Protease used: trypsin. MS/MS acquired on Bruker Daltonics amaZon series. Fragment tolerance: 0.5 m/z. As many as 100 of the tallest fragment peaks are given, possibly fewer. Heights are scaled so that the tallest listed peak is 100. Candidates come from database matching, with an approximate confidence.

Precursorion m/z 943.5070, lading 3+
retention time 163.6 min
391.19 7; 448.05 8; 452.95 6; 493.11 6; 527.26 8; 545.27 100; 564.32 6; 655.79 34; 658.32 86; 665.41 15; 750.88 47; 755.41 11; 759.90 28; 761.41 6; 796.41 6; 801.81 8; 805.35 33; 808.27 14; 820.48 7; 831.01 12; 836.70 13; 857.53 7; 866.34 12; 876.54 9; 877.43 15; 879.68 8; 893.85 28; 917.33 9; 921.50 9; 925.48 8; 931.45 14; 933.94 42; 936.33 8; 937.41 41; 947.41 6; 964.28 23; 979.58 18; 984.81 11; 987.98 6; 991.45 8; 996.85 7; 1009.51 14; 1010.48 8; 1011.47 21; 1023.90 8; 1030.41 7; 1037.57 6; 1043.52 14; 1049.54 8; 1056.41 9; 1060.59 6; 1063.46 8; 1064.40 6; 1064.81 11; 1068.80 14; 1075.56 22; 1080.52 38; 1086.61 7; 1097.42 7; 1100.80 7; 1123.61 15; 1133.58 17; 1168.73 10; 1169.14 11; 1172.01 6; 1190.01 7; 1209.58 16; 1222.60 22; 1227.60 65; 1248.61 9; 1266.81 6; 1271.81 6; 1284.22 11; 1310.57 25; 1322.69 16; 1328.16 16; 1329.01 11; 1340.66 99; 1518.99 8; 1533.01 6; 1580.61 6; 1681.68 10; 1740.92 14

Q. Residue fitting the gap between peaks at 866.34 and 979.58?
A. A gap of 113.24 fits leucine or isoleucine (L/I), residue mass 113.08.

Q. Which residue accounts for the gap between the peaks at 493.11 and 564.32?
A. Subtraction gives 71.21, which matches the residue mass of alanine (A) (71.04).

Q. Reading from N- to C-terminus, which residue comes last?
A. Arginine, written R.

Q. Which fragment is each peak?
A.
- 493.11: y(4)
- 564.32: y(5) +A
- 1043.52: y(9)
- 1310.57: y(12) +PGI
- 655.79: y(12)^2
- 820.48: y(15)^2 +ETV
- 1222.60: y(22)^2
- 866.34: b(8)
- 979.58: b(9) +L
- 1518.99: b(14)
- 759.90: b(14)^2
- 893.85: b(17)^2 +PGI
- 1133.58: b(21)^2
- 1169.14: b(22)^2 +A
- 1248.61: b(23)^2 +C(cam)
- 1284.22: b(24)^2 +A
- 1328.16: b(25)^2 +S
- 750.88: b(14)-H2O^2
- 937.41: prec-H2O^3

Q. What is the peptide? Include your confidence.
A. SILAIRPDLPIETVPGITSYQAC(cam)ASR
Assignment confidence: near certain

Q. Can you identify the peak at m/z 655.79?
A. m/z 655.79 is due to y(12)^2, that is, the last 12 residues (PGITSYQACASR), charge 2+.

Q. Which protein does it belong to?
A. Precorrin-2 C20-methyltransferase (dsmv_2661, S7UYL2), residues 117 to 142.

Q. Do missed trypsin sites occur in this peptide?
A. No missed sites.